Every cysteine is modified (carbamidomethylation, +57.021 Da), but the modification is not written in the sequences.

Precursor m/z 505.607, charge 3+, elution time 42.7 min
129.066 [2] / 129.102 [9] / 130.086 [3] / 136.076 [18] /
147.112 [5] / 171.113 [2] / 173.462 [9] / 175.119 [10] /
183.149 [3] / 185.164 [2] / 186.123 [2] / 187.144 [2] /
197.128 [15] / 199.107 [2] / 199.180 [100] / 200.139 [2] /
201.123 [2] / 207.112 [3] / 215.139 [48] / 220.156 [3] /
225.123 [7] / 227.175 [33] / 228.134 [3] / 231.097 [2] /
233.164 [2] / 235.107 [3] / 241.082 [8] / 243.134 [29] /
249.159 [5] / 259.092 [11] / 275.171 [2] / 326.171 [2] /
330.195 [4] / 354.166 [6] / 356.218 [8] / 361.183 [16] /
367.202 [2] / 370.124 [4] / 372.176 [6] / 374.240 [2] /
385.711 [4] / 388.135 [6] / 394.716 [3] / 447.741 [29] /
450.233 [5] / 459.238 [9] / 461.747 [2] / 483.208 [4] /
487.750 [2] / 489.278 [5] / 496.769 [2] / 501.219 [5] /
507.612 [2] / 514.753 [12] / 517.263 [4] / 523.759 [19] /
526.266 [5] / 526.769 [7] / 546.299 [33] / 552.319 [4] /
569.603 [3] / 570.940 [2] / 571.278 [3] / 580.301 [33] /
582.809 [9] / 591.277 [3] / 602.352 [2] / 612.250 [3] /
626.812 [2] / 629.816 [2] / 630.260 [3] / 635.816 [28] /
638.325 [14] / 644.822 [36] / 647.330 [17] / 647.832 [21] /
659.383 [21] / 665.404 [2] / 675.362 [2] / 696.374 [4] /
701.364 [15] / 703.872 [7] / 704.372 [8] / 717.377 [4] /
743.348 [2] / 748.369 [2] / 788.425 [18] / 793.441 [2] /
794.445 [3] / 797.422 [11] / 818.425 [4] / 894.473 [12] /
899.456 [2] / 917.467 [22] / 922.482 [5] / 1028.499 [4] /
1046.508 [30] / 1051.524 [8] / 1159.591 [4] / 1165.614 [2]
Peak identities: a2 199.180; internal-LE-CO 215.139; y11²⁺ 644.822; b2 227.175; y10²⁺ 580.301; y5 546.299; y9 1046.508; internal-LE 243.134; y11-H2O²⁺ 635.816; y8 917.467; y6 659.383; y9²⁺ 523.759; y7 788.425; y3 361.183; y12²⁺ 701.364; y9-H2O²⁺ 514.753; internal-EE 259.092; y1 175.119; y8²⁺ 459.238; b3 356.218; internal-EE-H2O 241.082; internal-LE-H2O 225.123; internal-EEE 388.135; internal-EIE-H2O 354.166; internal-EIE 372.176; y4 489.278; internal-EIEE 501.219; y8-H2O²⁺ 450.233; internal-EEE-H2O 370.124; y9-H2O 1028.499; y6²⁺ 330.195; y10 1159.591; y7-H2O²⁺ 385.711; y7²⁺ 394.716; y8-H2O 899.456; internal-LG 171.113; internal-EE-CO 231.097; internal-GK 186.123
Putative peptide: LLEIEEELGKGER [0.99]
Mods: none
Elemental formula: C65H111N17O24
Explained intensity: 65%
Stretches of unproven order: G11-E12

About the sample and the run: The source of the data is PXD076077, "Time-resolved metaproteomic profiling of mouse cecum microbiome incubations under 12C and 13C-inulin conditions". Digestion of the proteins employed trypsin. Acquisition: HCD on Orbitrap Fusion.